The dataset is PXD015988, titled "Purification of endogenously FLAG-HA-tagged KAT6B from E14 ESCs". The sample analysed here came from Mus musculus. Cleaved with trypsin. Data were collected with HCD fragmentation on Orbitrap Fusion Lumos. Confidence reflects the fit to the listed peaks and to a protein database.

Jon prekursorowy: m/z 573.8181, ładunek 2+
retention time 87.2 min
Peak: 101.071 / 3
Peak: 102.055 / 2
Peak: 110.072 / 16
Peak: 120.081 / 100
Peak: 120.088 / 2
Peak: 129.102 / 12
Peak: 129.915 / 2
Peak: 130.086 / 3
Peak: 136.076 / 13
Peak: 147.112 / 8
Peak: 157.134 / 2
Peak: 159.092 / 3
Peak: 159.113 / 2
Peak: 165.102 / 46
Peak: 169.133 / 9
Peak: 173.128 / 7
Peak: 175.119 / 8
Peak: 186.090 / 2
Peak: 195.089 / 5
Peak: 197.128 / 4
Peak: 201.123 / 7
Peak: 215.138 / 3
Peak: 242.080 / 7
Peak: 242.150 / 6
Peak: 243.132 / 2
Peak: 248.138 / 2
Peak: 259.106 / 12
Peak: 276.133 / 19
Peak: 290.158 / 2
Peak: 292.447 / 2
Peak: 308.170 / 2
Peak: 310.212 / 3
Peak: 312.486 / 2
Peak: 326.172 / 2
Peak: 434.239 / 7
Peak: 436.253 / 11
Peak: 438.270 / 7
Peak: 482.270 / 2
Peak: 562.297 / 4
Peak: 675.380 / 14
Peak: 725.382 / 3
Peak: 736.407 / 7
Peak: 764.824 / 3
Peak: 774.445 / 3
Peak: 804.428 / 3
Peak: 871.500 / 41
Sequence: FQPVLQWTK
Assignment confidence: secure
Modified residues: none
Formula: C56H83N13O13
Bond coverage: 6 of 8
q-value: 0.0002
Source protein: MHC class II regulatory factor RFX1 (Rfx1, P48377)
Location: 657-665
Neutral mass: 1145.622 Da
Order not fixed by the main ion series: F1-Q2, W7-T8
Peak labels:
101.07	Q immonium
120.08	F immonium
129.10	y1-H2O
130.09	y1-NH3
147.11	y1
159.09	W immonium
169.13	internal-PV-CO
197.13	internal-PV
242.15	internal-LQ
248.14	a2
259.11	b2-NH3
276.13	b2
310.21	internal-PVL
434.24	y3
436.25	y7^2+
438.27	internal-QPVL
562.30	y4
675.38	y5
774.45	y6
871.50	y7